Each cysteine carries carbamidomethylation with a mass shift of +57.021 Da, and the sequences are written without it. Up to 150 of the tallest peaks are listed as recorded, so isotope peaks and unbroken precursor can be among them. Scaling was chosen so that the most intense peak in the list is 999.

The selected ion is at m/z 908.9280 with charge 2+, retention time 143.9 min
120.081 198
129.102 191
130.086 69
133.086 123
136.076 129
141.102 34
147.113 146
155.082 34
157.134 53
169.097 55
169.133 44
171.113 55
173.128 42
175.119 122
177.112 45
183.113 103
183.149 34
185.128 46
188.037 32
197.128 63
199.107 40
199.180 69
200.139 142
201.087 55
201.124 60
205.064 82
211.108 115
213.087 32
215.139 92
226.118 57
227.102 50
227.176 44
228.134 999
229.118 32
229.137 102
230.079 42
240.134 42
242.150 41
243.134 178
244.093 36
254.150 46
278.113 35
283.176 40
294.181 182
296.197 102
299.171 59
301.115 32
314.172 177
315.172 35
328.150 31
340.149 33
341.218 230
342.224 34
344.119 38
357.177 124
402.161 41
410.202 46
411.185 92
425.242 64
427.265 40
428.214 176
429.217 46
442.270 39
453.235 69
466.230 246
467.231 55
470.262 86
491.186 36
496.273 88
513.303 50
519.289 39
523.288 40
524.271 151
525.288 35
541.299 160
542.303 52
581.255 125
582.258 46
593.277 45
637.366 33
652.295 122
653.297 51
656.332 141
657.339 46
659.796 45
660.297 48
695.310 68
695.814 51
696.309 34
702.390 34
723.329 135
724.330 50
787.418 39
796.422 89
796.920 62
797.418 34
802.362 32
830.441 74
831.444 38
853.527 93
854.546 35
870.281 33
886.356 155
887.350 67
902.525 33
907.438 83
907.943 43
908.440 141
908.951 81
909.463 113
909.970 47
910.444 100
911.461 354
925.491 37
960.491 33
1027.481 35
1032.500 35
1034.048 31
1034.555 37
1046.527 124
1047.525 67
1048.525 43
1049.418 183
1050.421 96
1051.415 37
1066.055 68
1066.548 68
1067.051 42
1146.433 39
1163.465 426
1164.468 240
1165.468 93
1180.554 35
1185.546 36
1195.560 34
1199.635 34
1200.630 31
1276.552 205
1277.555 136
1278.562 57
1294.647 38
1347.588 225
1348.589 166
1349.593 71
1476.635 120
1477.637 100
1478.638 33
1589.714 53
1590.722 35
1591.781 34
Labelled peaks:
y1 +K: 147.11
y2 +F: 294.18
y4 +GD: 466.23
y5 +D: 581.26
y6 +A: 652.30
y7 +A: 723.33
y8 +M(+31.99): 886.36
y9 +Y: 1049.42
y10 +N: 1163.47
y11 +I: 1276.55
y12 +A: 1347.59
y13 +E: 1476.64
y14 +L: 1589.71
b2 +LN: 228.13
b3 +L: 341.22
b4 +E: 470.26
b5 +A: 541.30
y1-18: 129.10
y1-17: 130.09
y10-17: 1146.43
b2-17: 211.11
b4-17: 453.24
b5-18: 523.29
b5-17: 524.27
a2: 200.14
a5: 513.30
int. AI-28: 157.13
int. AI: 185.13
int. EA: 201.09
int. LE-28: 215.14
int. LE: 243.13
int. ADG: 244.09
int. NY: 278.11
int. AIN: 299.17
int. LEA: 314.17
int. NLE: 357.18
int. NLEA: 428.21
imm F: 120.08
imm Y: 136.08
b2 isotope: 229.14
int. LEA isotope: 315.17
b3 isotope: 342.22
int. NLEA isotope: 429.22
y4 isotope: 467.23
b5 isotope: 542.30
y5 isotope: 582.26
y6 isotope: 653.30
y7 isotope: 724.33
y9 isotope: 1050.42
y9 2nd isotope: 1051.42
y10 isotope: 1164.47
y10 2nd isotope: 1165.47
y11 isotope: 1277.56
y11 2nd isotope: 1278.56
y12 isotope: 1348.59
y12 2nd isotope: 1349.59
y13 isotope: 1477.64
y13 2nd isotope: 1478.64
y14 isotope: 1590.72
Best candidate: LNLEAINYM(+31.99)AADGDFK
Estimated probability: 90%
Competing matches: none
Elemental formula: C79H121N19O28S
Calculated monoisotopic mass: 1815.8349 Da
Precursor error: +3.6 ppm
Matched intensity: 59%
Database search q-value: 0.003
Neutral mass: 1815.841 Da

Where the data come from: The material is from Homo sapiens. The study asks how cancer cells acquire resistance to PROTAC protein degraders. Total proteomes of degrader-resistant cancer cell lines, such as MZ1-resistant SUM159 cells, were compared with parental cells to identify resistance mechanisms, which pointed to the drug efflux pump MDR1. The sample: strain: SUM159; material: cancer cells; resistance: MZ1-resistant; extract: total proteome. The digesting enzyme was trypsin. Fragmentation technique: HCD.